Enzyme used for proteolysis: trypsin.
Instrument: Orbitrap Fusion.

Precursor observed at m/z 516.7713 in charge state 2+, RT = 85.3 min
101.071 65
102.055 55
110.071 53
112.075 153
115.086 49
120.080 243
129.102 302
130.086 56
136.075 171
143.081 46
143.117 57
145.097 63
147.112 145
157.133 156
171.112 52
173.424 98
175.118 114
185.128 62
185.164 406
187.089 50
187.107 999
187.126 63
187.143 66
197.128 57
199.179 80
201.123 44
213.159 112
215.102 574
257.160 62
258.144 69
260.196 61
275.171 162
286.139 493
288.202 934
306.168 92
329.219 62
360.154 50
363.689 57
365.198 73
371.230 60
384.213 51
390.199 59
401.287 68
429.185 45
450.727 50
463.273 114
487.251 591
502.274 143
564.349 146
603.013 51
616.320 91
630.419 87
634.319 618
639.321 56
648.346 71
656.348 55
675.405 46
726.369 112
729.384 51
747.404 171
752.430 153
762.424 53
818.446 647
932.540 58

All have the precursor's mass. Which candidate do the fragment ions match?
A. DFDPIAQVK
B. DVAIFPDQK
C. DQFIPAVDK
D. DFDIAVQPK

B

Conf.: secure, 99%
Ions assigned: imm Q (101.07) | imm F (120.08) | y(1)-H2O (129.10) | y(1)-NH3 (130.09) | int VA-CO (143.12) | y(1) (147.11) | int AI-CO (157.13) | int VA (171.11) | int AI (185.13) | a(2) (187.11) | b(2) (215.10) | y(2)-H2O (257.16) | a(3) (258.14) | y(2) (275.17) | b(3) (286.14) | int FPD (360.15) | y(6)-H2O^2 (365.20) | y(3) (390.20) | y(4) (487.25) | y(5) (634.32) | y(6)-H2O (729.38) | y(6) (747.40) | y(7) (818.45)